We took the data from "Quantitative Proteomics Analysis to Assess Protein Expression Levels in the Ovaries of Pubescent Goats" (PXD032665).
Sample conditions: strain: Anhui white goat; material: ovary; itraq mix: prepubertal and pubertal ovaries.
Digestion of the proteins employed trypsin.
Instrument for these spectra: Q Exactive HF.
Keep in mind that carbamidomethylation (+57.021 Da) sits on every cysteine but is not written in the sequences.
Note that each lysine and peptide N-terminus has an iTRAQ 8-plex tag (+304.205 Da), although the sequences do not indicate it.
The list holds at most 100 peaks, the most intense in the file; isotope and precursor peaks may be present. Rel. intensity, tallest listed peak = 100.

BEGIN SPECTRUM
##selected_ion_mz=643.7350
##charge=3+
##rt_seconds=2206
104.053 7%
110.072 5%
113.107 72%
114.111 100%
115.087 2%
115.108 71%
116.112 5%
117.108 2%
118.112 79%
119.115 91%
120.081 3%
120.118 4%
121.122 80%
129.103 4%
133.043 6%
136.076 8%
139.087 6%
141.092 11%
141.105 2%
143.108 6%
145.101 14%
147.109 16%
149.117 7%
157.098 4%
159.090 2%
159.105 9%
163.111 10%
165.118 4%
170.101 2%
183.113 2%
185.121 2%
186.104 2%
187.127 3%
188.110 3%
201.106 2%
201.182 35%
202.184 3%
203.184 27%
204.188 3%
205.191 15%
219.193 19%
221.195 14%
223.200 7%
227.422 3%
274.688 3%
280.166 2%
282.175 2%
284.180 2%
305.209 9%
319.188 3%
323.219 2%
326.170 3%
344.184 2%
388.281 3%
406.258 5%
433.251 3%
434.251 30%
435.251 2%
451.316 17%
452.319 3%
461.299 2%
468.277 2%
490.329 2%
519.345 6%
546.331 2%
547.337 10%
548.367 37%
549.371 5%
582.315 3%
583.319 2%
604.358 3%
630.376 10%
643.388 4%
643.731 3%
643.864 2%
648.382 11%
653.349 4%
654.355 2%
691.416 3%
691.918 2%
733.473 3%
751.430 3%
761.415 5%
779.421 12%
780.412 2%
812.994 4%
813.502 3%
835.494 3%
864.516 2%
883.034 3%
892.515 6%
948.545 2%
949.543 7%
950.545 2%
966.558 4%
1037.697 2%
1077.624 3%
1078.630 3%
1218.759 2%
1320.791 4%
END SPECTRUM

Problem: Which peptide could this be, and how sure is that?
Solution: ELTMLGKPK (99%)

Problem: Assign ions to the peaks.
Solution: 104.05 imm M | 113.11 reporter | 114.11 reporter | 115.11 reporter | 116.11 reporter | 117.11 reporter | 118.11 reporter | 119.12 reporter | 120.12 reporter | 121.12 reporter | 274.69 y2^2 | 305.21 intact tag | 406.26 a1 | 434.25 b1 | 435.25 b1 isotope | 451.32 y1 | 452.32 y1 isotope | 519.35 y4^2 | 547.34 b2 | 548.37 y2 | 549.37 y2 isotope | 630.38 b3-18 | 643.73 p^3 | 648.38 b3 | 691.42 b7^2 | 691.92 b7^2 isotope | 751.43 a4 | 761.42 b4-18 | 779.42 b4 | 864.52 a5 | 892.52 b5 | 1037.70 y4

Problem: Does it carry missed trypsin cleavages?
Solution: No missed cleavages.

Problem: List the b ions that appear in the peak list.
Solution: b1, b2, b3, b4, b5 and b7.